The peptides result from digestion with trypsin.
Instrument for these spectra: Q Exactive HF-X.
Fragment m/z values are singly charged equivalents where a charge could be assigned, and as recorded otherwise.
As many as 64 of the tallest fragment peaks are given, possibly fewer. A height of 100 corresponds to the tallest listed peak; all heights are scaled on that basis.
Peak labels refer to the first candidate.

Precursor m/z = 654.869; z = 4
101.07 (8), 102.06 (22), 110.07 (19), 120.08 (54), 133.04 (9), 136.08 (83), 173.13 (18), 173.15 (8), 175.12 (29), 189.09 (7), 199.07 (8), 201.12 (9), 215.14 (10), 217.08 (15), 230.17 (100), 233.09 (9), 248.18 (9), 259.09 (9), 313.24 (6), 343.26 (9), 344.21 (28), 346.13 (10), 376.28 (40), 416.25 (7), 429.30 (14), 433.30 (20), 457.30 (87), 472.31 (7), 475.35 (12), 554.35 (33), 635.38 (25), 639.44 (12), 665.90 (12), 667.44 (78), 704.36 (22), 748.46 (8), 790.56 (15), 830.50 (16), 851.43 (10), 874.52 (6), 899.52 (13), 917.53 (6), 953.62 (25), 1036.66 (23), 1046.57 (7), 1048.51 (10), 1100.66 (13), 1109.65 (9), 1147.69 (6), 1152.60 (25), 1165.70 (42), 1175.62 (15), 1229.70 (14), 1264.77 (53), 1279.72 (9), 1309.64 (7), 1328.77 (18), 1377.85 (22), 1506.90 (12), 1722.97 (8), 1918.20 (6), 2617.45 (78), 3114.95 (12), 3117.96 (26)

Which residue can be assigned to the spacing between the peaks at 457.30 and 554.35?
Peak-to-peak difference 97.05; matches proline (P), residue mass 97.05.

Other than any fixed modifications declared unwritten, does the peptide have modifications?
Yes, as follows: a TMT 6/10/11-plex tag on the N-terminus, oxidation on M12, a TMT 6/10/11-plex tag on K14 and a TMT 6/10/11-plex tag on K16.

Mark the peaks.
102.06 = immonium E | 136.08 = immonium Y | 230.17 = whole tag | 344.21 = b(1) | 346.13 = internal SEE | 376.28 = y(1) | 429.30 = a(2) | 433.30 = y(2) | 457.30 = b(2) | 554.35 = b(3) | 639.44 = a(4) | 667.44 = b(4) | 790.56 = y(3) | 830.50 = b(5) | 899.52 = b(6)-H2O | 917.53 = b(6) | 953.62 = y(4) | 1036.66 = y(5)-CH4SO | 1046.57 = b(7) | 1100.66 = y(5) | 1165.70 = y(6)-CH4SO | 1175.62 = b(8) | 1229.70 = y(6) | 1264.77 = y(7)-CH4SO | 1328.77 = y(7) | 1377.85 = y(8)-CH4SO | 1506.90 = y(9)-CH4SO | 1722.97 = y(11)-CH4SO

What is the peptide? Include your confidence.
(+229.16)-NLPIYSEEIVEM(+15.99)YK(+229.16)GK(+229.16)
Conf.: 99%

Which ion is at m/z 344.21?
Assignment for m/z 344.21: b(1), i.e. the first residue (N), charge 1+.

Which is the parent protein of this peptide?
Myosin-9 (MYH9, P35579), residues 126 to 141.